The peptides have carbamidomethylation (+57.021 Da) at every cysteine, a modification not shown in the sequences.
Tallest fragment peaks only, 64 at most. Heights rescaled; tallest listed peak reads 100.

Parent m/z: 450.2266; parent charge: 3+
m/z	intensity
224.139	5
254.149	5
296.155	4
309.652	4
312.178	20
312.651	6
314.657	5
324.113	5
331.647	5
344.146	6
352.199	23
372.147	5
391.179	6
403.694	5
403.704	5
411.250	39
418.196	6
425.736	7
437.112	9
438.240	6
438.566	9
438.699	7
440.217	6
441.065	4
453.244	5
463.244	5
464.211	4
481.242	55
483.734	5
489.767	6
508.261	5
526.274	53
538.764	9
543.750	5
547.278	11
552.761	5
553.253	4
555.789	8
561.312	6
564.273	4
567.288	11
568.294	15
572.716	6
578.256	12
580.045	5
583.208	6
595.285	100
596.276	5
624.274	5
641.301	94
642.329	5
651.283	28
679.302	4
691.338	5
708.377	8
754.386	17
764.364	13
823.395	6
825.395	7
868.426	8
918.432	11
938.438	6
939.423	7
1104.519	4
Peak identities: y2 +HR = 312.178 | y3 +V = 411.250 | y4 +D = 526.274 | y5 +D = 641.301 | y6 +I = 754.386 | y7 +N = 868.426 | b4 = 481.242 | b5 +N = 595.285 | b6 +I = 708.377 | b7 +D = 823.395 | y4-H2O = 508.261 | y5-NH3 = 624.274 | b2-H2O = 224.139 | b3-H2O = 352.199 | b4-NH3 = 464.211 | b5-NH3 = 578.256 | b6-NH3 = 691.338 | a4 = 453.244 | a5 = 567.288 | internal IDD = 344.146
Rank 1: QLQE(-h2o)NIDDVHR
Estimated confidence: 0.85
Lower-ranked matches: -
Modifications: dehydration on E4; Chemical formula: C56H89N19O20; Intensity explained: 62%; Backbone bonds with an ion: 6 of 10; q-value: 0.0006; Observed mass: 1347.658 Da

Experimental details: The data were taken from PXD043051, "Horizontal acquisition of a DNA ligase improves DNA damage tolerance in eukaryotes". Organism(s): Adineta vaga. Recorded for this sample: material: whole animal soluble protein extract. The proteins were cleaved with trypsin. Which instrument? timsTOF Pro.